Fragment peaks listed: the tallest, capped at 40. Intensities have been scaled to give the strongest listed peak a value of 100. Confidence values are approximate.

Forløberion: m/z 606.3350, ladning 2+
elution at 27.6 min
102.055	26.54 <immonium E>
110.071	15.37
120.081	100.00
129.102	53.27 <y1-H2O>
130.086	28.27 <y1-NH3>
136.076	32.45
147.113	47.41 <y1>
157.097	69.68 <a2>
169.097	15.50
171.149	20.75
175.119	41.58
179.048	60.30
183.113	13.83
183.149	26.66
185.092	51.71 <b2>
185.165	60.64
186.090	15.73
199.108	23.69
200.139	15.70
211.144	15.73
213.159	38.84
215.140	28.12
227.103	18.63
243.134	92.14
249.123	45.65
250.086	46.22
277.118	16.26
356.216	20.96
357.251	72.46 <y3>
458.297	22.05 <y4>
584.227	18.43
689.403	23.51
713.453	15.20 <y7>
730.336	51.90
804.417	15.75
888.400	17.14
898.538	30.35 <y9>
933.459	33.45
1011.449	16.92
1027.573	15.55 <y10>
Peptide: SPEGQAALTPIK, high, 99%
Calculated mass: 1210.6558 Da
Precursor error: -0.3 ppm
Explained intensity: 31%
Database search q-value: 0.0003
Taxon: Phaeodactylum tricornutum
Residues whose order the peaks leave open: S1-P2, G4-Q5, A6-L8, P10-I11

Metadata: The biological material was derived from Phaeodactylum tricornutum. Sample conditions: strain: Pt1 CCMP2561; material: cells; time: 7 days. The peptides result from digestion with trypsin. The peptide ions were fragmented by HCD; the mass spectrometer was Q Exactive HF.